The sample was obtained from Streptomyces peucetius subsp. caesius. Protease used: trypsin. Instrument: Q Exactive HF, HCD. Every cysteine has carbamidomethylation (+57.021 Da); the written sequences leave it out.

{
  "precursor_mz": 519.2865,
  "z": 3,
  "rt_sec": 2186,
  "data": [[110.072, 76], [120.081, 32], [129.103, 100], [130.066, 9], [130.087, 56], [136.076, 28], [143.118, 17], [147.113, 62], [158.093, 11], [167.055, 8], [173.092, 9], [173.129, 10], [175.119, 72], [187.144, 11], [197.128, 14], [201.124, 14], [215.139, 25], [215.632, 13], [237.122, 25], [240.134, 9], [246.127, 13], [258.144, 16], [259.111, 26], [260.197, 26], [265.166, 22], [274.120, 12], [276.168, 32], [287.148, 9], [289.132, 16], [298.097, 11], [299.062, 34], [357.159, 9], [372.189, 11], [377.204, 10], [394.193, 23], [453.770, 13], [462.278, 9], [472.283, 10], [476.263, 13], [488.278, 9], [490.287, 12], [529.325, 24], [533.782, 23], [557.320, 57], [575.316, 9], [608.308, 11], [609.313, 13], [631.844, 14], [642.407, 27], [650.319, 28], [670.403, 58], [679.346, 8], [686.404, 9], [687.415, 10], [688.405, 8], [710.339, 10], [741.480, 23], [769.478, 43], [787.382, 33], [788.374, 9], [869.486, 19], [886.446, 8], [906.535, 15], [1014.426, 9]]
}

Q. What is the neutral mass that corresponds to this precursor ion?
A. Result 1554.838 Da; calc: (m/z − 1.00728) × 3.

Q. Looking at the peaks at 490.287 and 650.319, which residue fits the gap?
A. It works out to 160.032, which fits cysteine (C) with carbamidomethylation (residue mass 160.031).

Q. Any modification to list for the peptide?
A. Nope.

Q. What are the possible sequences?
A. FRGPVIVHCLTEK
Conf.: 99%

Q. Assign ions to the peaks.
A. 129.103 y1-H2O, 110.072 H immonium, 147.113 y1, 670.403 b6, 557.320 b5, 130.087 y1-NH3, 769.478 b7, 787.382 y6, 120.081 F immonium, 650.319 y5, 642.407 a6, 215.139 int(LT), 529.325 a5, 394.193 y6++, 741.480 a7, 533.782 b9++, 258.144 y2-H2O, 906.535 b8, 631.844 b11-H2O++, 197.128 int(PV), 453.770 b8++, 246.127 int(CL-CO), 490.287 y4, 274.120 int(CL), 187.144 int(LT-CO), 298.097 int(HC), 377.204 y3, 130.066 y2-NH3++, 287.148 b2-NH3, 886.446 y7

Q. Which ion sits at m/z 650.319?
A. The identity of the m/z 650.319 peak is y5: the last 5 residues (CLTEK), charge 1+.

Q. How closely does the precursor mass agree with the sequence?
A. Calculation gives m/z 519.2853, hence an error of +2.3 ppm.

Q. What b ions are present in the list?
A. b5, b6, b7, b8 and b9.

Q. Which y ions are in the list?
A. y1, y3, y4, y5, y6 and y7.